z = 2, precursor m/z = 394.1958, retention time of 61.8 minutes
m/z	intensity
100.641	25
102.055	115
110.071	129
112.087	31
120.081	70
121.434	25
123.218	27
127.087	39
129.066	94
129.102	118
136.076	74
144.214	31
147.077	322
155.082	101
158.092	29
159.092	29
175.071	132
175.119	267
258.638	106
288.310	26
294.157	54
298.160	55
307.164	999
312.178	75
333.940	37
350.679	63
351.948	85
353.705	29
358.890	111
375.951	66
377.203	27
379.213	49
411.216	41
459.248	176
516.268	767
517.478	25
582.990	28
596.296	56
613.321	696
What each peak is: 175.119: y1+ +R; 312.178: y2+ +H; 459.248: y3+ +F; 516.268: y4+ +G; 258.638: y4++; 613.321: y5+ +P; 307.164: y5++; 350.679: y6++ +S; 175.071: b2+ +SS; 158.092: y1-NH3+; 596.296: y5-NH3+; 147.077: a2+; 127.087: internal PG-CO; 155.082: internal PG; 110.071: Imm-H; 112.087: Imm-R-NH3; 120.081: Imm-F
Suggested sequence: SSPGFHR [99%]
Mods: none; Explained intensity: 78%; Backbone bonds with an ion: 6 of 6; Precursor neutral mass: 786.377 Da; Termini: one end was not made by the enzyme

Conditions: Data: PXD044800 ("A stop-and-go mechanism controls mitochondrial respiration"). Sample species: Saccharomyces cerevisiae. Sample details: material: mitochondria. Proteins were cut into peptides with trypsin. Spectra were acquired on Orbitrap Exploris 480.